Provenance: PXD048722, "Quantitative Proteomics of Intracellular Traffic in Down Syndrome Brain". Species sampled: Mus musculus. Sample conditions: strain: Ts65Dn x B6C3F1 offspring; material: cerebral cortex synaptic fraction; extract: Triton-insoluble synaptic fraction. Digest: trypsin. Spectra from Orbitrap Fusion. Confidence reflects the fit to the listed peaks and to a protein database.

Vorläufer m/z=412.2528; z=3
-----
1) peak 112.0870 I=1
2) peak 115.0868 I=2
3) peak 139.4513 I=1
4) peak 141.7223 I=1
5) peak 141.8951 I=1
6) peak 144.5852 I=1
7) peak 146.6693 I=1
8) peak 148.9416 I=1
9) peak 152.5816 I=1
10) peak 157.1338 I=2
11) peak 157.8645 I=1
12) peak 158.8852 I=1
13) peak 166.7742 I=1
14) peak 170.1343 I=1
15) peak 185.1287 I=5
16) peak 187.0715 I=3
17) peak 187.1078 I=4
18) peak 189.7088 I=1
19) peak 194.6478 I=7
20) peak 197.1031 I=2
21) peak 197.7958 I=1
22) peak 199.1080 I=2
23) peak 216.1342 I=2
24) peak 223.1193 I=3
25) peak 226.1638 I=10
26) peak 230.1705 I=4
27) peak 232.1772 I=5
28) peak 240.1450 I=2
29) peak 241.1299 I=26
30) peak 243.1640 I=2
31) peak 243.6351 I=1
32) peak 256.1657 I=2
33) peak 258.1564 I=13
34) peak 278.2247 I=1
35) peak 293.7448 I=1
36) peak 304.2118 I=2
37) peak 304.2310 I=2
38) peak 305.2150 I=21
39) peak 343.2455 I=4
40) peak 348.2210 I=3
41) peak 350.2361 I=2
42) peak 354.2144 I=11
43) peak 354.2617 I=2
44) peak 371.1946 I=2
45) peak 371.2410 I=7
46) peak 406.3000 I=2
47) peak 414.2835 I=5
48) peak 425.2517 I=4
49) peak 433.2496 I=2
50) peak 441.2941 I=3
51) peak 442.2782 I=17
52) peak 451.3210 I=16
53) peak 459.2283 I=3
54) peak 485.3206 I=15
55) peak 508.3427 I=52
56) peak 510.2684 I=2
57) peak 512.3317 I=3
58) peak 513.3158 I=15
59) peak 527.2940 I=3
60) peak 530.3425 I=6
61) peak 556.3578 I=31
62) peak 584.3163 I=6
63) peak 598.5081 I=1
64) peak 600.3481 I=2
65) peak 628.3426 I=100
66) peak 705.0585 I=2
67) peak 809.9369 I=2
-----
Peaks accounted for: {"y1": 451.32, "y1++": 226.16, "y2": 508.34, "y3++": 304.21, "b2": 258.16, "b3": 371.24, "b4": 442.28, "b5": 513.32, "b6": 628.34, "b2-H2O": 240.15, "b2-NH3": 241.13, "b3-NH3": 354.21, "b4-NH3": 425.25, "a3": 343.25, "a4": 414.28, "a5": 485.32, "a6": 600.35, "internal-LA-CO": 157.13, "internal-LA": 185.13, "internal-AD": 187.07, "internal-LAA": 256.17, "internal-LAAD": 371.19, "imm. R-NH3": 112.09, "intact tag": 305.22}
Sequence: TRLAADVGK(tmtpro)
Estimated confidence: 0.99
Next best: none found
Calculated mass: 1233.7366 Da; Mass error: -0.0 ppm; Matched intensity: 73%; Bond coverage: 7 of 8; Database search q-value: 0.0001; Observed mass: 1233.737 Da; Residues whose order the peaks leave open: T1-R2